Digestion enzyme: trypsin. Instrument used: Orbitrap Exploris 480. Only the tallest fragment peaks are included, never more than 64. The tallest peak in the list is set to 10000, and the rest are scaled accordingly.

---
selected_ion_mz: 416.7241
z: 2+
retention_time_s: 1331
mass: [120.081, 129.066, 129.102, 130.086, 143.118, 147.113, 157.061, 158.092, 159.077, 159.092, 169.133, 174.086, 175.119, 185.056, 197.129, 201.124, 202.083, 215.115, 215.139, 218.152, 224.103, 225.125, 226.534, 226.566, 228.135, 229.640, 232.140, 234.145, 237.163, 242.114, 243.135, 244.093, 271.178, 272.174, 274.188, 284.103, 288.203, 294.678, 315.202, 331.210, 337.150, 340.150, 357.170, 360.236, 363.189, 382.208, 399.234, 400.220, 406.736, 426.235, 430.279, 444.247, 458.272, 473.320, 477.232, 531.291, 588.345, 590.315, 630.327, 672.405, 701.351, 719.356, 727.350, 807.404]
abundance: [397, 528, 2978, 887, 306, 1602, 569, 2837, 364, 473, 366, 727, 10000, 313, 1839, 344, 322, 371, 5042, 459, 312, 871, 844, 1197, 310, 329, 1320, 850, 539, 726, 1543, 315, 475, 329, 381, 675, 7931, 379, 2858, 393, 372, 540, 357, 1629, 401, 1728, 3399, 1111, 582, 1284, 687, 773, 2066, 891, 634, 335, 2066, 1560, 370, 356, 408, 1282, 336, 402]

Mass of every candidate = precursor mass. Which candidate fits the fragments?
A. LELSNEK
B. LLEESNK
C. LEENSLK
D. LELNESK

(D)

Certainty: secure, 99%
Annotation:
129.102 y1-18
130.086 y1-17
147.113 y1
215.139 a2
225.125 b2-18
234.145 y2
243.135 b2
363.189 y3
477.232 y4
590.315 y5
701.351 y6-18
719.356 y6